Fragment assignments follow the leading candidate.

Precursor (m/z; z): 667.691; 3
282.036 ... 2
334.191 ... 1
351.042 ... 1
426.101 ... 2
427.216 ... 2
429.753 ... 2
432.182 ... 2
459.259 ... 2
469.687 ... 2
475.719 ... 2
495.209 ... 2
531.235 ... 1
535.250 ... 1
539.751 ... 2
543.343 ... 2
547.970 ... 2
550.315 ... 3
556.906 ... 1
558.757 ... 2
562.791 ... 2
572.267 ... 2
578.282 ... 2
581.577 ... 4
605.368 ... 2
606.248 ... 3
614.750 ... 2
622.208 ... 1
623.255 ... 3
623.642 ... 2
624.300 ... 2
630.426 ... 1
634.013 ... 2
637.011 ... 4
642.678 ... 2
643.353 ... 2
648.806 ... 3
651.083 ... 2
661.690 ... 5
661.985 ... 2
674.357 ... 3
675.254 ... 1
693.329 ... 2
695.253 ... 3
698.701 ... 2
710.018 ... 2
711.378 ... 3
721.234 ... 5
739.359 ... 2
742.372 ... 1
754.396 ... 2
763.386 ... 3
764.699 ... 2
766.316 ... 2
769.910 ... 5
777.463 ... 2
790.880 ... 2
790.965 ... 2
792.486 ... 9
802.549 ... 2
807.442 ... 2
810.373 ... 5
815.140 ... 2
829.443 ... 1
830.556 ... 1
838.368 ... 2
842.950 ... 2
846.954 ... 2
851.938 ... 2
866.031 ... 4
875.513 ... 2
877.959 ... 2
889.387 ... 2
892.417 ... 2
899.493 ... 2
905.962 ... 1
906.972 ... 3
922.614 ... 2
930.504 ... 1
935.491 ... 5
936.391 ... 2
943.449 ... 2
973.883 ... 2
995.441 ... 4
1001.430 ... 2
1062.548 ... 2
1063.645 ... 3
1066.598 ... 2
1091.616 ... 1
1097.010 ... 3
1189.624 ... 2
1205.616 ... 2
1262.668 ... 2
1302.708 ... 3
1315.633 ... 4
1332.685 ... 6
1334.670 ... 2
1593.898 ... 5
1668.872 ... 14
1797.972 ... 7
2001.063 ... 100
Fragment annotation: {"792.486": "y7", "1063.645": "y10 +GTL", "1668.872": "y16", "624.300": "b6", "810.373": "b8 +DA", "995.441": "b10 +QG", "648.806": "b13++ +TLS", "842.950": "b16++ +KIF", "906.972": "b17++ +K", "539.751": "b11-H2O++", "661.690": "parent-H2O+++", "2001.063": "parent"}
Candidates:
- GFKGAYDAQGTLSKIFKLG, 99%
Formula: C93H145N23O26 | Cleavages seen: 9 of 18 | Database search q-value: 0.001 | Source protein: Myelin basic protein (Mbp, P02688) | Residues: 164-182 | Protein's organism: Rattus norvegicus | Precursor neutral mass: 2000.051 Da

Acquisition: Species: Rattus norvegicus. Sample conditions: material: striatal slice releasate; extract: C18 microbead capture. No protease digestion was performed before the peptides were measured. The mass spectrometer was timsTOF Pro 2.